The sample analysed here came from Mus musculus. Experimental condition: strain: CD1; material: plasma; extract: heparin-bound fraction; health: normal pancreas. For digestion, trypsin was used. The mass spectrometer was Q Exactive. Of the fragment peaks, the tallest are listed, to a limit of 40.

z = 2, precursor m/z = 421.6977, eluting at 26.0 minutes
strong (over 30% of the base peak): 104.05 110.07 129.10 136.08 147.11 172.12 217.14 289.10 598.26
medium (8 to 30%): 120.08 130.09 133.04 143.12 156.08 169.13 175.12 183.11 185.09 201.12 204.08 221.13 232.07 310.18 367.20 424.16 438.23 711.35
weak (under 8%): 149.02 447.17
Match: MIC(cam)AGYK
Match probability: 0.99
Other candidates: none
Modified residues: carbamidomethylation on C3 | Chemical formula: C36H59N9O10S2 | Calculated monoisotopic mass: 841.3826 Da | Explained intensity: 67% | Bond coverage: 6 of 6 | Measured neutral mass: 841.381 Da | Residues the ladder does not order: none
Ions assigned:
- 104.05: immonium M
- 129.10: y1-H2O
- 130.09: y1-NH3
- 133.04: immonium C(cam)
- 136.08: immonium Y
- 147.11: y1
- 204.08: int C(cam)A-CO
- 217.14: a2
- 232.07: int C(cam)A
- 289.10: int C(cam)AG
- 310.18: y2
- 367.20: y3
- 438.23: y4
- 598.26: y5
- 711.35: y6